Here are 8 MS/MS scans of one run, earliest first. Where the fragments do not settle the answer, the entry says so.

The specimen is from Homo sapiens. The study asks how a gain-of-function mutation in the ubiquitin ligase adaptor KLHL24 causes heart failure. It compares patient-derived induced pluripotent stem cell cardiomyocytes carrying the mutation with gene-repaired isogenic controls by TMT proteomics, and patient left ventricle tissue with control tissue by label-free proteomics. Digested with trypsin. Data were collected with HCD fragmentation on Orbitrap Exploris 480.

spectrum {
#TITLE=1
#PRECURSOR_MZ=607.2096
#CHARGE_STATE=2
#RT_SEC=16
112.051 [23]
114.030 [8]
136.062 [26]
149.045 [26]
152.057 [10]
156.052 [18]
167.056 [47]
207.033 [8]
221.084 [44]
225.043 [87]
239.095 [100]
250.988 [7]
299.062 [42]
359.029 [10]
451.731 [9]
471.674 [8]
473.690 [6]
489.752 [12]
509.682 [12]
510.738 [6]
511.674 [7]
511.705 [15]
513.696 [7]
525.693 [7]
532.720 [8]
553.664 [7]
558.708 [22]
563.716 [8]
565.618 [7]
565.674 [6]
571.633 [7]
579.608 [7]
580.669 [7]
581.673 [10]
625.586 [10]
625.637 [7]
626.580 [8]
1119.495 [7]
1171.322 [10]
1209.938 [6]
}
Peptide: no reliable match

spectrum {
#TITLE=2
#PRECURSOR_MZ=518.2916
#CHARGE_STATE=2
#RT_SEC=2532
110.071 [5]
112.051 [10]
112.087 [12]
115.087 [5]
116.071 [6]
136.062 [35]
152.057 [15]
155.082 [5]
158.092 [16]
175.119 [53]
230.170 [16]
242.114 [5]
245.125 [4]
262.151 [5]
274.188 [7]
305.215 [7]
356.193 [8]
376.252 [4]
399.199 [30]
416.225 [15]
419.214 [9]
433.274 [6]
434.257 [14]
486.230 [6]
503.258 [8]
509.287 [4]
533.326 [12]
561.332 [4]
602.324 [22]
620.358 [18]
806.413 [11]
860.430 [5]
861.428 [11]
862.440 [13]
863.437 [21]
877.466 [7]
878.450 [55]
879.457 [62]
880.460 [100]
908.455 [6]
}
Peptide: [TMTpro]-EVSPGSR
Posterior probability: 0.80
Other candidates: something unlisted (0.20)
Labelled peaks:
immonium R-NH3 112.087
y1-NH3 158.092
y1 175.119
internal SPG 242.114
y2-NH3 245.125
y2 262.151
tag ion 305.215
y4-NH3 399.199
y4 416.225
b1 434.257
y5-NH3 486.230
y5 503.258
precursor-H2O²⁺ 509.287
b2 533.326
y6 602.324
b3 620.358

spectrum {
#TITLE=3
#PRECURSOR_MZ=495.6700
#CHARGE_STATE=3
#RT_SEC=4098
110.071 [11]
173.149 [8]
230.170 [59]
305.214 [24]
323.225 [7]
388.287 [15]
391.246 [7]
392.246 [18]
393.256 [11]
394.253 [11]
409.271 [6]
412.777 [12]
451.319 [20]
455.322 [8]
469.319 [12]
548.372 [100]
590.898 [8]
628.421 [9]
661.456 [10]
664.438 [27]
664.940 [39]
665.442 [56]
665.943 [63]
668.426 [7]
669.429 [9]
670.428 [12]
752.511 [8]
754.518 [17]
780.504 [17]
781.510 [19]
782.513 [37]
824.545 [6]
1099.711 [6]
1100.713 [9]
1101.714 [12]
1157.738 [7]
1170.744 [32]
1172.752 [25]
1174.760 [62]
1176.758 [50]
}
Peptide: [TMTpro]-LHRIIPK[TMTpro]
Posterior probability: 0.20
Other candidates: [TMTpro]-IHRIIPK[TMTpro] (0.20); something unlisted (0.60)
The sequence fits with Ile and with Leu.
Labelled peaks, taking the likeliest candidate:
immonium H 110.071
tag ion 305.214
b4²⁺ 412.777
y1 451.319
b5²⁺ 469.319
y2 548.372
y3 661.456
b4 824.545

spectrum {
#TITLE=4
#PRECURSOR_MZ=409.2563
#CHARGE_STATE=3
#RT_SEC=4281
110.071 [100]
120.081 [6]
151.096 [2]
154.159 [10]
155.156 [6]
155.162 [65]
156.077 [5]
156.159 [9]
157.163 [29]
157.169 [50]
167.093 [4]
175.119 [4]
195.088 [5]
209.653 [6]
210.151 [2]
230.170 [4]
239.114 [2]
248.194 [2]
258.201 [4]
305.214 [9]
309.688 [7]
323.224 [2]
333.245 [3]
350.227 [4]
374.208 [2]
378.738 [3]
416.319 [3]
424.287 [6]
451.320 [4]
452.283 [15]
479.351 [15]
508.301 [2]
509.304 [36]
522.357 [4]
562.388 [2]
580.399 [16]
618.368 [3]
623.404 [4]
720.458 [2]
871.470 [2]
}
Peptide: no peptide assigned

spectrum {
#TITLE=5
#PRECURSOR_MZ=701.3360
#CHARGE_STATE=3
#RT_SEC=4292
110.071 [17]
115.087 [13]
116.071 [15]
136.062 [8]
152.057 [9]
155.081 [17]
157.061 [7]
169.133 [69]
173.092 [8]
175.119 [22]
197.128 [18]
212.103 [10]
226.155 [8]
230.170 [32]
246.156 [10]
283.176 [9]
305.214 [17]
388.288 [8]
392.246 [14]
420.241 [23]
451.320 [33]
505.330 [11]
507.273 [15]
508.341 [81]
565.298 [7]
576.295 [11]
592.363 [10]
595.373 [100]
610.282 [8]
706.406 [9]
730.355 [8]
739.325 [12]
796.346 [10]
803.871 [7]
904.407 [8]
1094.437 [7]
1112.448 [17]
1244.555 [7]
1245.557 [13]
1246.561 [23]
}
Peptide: none found

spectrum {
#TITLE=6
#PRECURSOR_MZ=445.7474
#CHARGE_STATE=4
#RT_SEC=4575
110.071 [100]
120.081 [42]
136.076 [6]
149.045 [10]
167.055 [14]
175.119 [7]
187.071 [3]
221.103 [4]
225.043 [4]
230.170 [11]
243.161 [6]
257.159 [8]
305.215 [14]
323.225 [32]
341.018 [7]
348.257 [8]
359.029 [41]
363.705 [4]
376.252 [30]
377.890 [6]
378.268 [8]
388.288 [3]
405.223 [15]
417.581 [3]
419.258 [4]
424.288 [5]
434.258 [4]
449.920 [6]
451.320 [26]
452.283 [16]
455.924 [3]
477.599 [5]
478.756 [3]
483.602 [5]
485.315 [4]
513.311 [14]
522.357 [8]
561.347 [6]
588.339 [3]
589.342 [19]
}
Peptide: no peptide assigned

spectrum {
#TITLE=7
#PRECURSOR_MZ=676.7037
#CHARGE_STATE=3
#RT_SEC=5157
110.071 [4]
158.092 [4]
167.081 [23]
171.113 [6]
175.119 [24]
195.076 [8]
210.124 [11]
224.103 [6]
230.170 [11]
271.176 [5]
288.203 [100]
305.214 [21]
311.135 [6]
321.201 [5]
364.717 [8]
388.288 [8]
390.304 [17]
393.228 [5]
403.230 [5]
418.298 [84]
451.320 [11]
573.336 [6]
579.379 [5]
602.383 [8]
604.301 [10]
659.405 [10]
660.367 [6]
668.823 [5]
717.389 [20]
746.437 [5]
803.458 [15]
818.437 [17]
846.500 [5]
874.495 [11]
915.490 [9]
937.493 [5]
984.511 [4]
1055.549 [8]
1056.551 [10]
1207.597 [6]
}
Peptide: [TMTpro]-RIEEMEDELQK[TMTpro]
Posterior probability: 0.55
Other candidates: something unlisted (0.45)
Labelled peaks:
tag ion 305.214
y1 451.320
y2 579.379
b7²⁺ 604.301
b8²⁺ 668.823
b7 1207.597

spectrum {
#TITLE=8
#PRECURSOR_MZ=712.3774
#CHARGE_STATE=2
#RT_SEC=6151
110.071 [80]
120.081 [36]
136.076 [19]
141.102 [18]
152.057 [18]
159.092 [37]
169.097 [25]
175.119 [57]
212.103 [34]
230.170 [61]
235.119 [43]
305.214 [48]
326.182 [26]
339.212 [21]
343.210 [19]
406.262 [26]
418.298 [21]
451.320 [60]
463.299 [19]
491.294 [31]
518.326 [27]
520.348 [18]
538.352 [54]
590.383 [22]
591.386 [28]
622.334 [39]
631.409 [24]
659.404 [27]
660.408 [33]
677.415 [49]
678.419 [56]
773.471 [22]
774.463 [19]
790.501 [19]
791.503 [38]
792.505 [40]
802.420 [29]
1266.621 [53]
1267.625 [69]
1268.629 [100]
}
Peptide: [TMTpro]-WMPFTNPAR
Posterior probability: 0.45
Other candidates: something unlisted (0.55)
Labelled peaks:
immonium F 120.081
immonium W 159.092
y1 175.119
tag ion 305.214
y3-NH3 326.182
y3 343.210
a1 463.299
b1 491.294
b2 622.334
y7 802.420